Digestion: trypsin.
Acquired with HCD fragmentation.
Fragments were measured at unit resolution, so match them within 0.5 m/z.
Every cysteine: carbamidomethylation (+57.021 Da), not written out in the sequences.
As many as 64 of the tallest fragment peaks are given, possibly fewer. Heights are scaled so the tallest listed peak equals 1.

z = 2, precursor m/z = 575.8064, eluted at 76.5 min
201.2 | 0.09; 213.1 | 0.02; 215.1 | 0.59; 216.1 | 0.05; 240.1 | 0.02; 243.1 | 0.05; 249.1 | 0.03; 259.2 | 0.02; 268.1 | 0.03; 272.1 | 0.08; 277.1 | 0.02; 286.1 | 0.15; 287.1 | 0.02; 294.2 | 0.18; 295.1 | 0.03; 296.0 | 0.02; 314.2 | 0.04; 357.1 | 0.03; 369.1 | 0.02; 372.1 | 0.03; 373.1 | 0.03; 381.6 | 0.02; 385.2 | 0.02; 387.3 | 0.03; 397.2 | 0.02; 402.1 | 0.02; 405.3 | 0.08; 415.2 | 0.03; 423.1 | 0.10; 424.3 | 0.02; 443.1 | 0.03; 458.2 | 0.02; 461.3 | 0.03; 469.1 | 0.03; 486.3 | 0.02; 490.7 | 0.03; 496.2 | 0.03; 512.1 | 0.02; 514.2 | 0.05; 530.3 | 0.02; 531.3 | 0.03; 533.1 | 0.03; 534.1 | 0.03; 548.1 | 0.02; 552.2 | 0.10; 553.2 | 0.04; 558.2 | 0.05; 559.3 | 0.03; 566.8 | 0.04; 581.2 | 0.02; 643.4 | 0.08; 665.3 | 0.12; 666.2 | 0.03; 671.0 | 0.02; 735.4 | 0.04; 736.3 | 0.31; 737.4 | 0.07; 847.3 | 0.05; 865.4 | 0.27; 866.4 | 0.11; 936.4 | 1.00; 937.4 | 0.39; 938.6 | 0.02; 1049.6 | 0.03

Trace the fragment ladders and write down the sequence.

The uncharged mass of the precursor at m/z 575.8064 (2+) is 1149.598 Da.

y series, read from the C-terminus, beginning at water plus a proton (19.018):
y2 294.2: +275.2 = possibly C(+57.02) + D, or F + K/Q, or K/Q + M(+15.99)
y3 423.1: +128.9 = E
y4 552.2: +129.1 = E
y5 665.3: +113.1 = L/I
y6 736.3: +71.0 = A
y7 865.4: +129.1 = E
y8 936.4: +71.0 = A
y9 1049.6: +113.2 = L/I
Subtracting the last y ion from MH+: 101.0 = T

Stepping through the b ions from the N-terminus, beginning from a proton (1.007):
b2 215.1: +214.1 = possibly D + V, or L/I + T
b3 286.1: +71.0 = A
b4 415.2: +129.1 = E
b5 486.3: +71.1 = A

That gives TLAEALEE<275.2>; these steps do not settle the rest. L = Leu or Ile.

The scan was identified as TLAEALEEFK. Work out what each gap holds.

FK accounts for the 275.2 gap (calc. 275.163).
Whole peptide: calculated 1149.592 Da, measured 1149.598.

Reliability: high, 99%
Peak assignments: 215.1 -> b2 | 268.1 -> b3-H2O | 277.1 -> y2-NH3 | 286.1 -> b3 | 294.2 -> y2 | 397.2 -> b4-H2O | 405.3 -> y3-H2O | 415.2 -> b4 | 423.1 -> y3 | 424.3 -> y3 iso1 | 458.2 -> a5 | 486.3 -> b5 | 552.2 -> y4 | 553.2 -> y4 iso1 | 665.3 -> y5 | 666.2 -> y5 iso1 | 736.3 -> y6 | 737.4 -> y6 iso1 | 847.3 -> y7-H2O | 865.4 -> y7 | 866.4 -> y7 iso1 | 936.4 -> y8 | 937.4 -> y8 iso1 | 1049.6 -> y9